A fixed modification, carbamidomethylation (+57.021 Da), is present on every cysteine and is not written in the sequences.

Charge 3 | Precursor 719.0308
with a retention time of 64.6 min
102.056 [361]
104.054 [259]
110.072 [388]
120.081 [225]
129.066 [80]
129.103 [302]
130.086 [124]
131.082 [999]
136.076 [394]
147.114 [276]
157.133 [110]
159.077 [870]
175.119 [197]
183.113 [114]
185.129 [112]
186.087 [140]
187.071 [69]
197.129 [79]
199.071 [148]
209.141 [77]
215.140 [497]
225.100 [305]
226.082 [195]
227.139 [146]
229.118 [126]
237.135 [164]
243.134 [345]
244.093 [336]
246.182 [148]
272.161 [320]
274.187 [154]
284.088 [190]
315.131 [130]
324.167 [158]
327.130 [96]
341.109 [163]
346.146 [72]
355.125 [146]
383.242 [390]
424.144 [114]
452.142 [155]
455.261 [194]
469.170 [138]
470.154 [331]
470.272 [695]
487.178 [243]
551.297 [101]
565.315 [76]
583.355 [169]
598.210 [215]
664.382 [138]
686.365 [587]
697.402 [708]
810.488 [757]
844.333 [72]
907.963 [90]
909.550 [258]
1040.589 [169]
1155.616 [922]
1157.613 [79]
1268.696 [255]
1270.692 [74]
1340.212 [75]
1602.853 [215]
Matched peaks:
| m/z | ion |
|---|---|
| 147.11 | y1+ |
| 246.18 | y2+ |
| 383.24 | y3+ |
| 470.27 | y4+ |
| 583.36 | y5+ |
| 697.40 | y6+ |
| 810.49 | y7+ |
| 909.55 | y8+ |
| 1040.59 | y9+ |
| 1155.62 | y10+ |
| 1268.70 | y11+ |
| 159.08 | b2+ |
| 272.16 | b3+ |
| 129.10 | y1-H2O+ |
| 130.09 | y1-NH3+ |
| 131.08 | a2+ |
| 129.07 | int(GA) |
| 157.13 | int(AL-CO) |
| 185.13 | int(AL) |
| 186.09 | int(AN) |
| 209.14 | int(HV-CO) |
| 215.14 | int(LE-CO) |
| 225.10 | int(SH) |
| 226.08 | int(NE-H2O) |
| 229.12 | int(ID) |
| 237.14 | int(HV) |
| 243.13 | int(LE) |
| 244.09 | int(NE) |
| 315.13 | int(ANE) |
| 324.17 | int(SHV) |
| 346.15 | int(DMV) |
| 102.06 | immonium E |
| 104.05 | immonium M |
| 110.07 | immonium H |
Suggested sequence: SALEDGANEIDMVINISHVK (confidence 99%)
Modified residues: none
Chemical formula: C91H151N25O33S
Calculated mass: 2154.0627 Da
Error: +3.7 ppm
Bond coverage: 13 of 19
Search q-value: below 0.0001
From protein: Deoxyribose-phosphate aldolase (deoC, A0AAE6IUU8)
Precursor neutral mass: 2154.071 Da
Order not fixed by the main ion series: S1-A2, E4-E9

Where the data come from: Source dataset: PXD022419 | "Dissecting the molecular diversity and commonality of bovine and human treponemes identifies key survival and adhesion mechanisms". The sample: material: cell pellet. Protease for the digest: trypsin. Instrument | Q Exactive.